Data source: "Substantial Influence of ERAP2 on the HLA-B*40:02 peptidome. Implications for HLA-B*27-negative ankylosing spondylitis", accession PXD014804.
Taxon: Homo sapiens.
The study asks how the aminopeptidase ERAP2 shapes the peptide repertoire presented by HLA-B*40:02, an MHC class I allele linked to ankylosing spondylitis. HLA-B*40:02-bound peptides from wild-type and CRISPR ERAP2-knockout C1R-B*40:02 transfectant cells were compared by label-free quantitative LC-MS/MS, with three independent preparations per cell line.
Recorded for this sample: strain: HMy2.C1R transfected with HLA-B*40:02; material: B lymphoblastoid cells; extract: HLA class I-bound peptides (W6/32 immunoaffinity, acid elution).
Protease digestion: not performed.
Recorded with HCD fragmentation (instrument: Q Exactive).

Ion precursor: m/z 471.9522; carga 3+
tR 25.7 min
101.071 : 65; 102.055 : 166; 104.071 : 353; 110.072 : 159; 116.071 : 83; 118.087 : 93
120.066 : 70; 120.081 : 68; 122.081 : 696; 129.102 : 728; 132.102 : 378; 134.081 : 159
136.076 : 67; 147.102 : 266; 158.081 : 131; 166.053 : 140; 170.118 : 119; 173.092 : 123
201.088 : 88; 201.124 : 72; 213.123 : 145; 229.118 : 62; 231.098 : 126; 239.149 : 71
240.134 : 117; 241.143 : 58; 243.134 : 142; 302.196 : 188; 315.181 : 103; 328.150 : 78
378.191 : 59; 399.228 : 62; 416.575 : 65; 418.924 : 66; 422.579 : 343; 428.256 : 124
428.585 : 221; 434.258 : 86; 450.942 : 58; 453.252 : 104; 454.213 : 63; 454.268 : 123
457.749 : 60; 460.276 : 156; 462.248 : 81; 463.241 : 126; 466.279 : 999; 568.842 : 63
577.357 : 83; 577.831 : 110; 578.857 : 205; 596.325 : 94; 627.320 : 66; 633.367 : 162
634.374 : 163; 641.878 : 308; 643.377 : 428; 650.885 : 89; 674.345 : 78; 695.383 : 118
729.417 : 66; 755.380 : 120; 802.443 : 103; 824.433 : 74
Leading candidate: KEKLIKRQEEL
Est. probability: 0.99
Mods: none | Error: -0.2 ppm | Matched intensity: 34% | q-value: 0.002 | Source protein: Structural maintenance of chromosomes protein 3 (SMC3, Q9UQE7) | Species: Homo sapiens
Ions assigned:
m/z 101.071: imm Q
m/z 102.055: imm E
m/z 132.102: y1
m/z 240.134: b2-H2O
m/z 243.134: y2-H2O
m/z 466.279: parent-NH3^3
m/z 568.842: b9-NH3^2
m/z 577.357: b9^2
m/z 578.857: y9^2
m/z 633.367: b10-NH3^2
m/z 634.374: y10-H2O^2
m/z 641.878: b10^2
m/z 643.377: y10^2
m/z 674.345: y5
m/z 802.443: y6